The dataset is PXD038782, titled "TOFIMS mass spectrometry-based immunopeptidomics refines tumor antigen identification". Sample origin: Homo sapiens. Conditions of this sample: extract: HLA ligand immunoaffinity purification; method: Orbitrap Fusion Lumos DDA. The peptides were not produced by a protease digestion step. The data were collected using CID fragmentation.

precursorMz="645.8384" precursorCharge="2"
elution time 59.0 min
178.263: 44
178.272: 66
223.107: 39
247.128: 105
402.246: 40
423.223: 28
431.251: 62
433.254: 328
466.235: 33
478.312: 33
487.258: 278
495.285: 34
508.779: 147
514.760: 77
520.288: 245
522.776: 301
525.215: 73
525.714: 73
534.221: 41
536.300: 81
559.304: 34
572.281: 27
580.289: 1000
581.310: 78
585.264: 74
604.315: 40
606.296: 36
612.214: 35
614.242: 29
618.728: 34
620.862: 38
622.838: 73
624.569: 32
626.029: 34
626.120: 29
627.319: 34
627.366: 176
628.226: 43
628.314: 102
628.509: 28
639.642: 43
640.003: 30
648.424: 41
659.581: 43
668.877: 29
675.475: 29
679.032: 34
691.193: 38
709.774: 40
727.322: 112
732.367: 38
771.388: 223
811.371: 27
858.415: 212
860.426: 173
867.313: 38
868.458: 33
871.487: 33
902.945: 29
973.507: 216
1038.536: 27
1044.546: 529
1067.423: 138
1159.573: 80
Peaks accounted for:
247.128,y(2)
431.251,y(4)
559.304,y(5)
771.388,y(7)
858.415,y(8)
433.254,b(3)
520.288,b(4)
732.367,b(6)
860.426,b(7)
973.507,b(8)
487.258,b(8)^2
1044.546,b(9)
522.776,b(9)^2
1159.573,b(10)
580.289,b(10)^2
Match: RYISPDQLADL - secure
PTMs: none; Elemental formula: C57H91N15O19; Mass error: +0.5 ppm; Cleavages seen: 7 of 10; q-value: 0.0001; From protein: Alpha-enolase (ENO1, P06733); Taxon: Homo sapiens; Order not shown by the fragments: R1-I3, P5-D6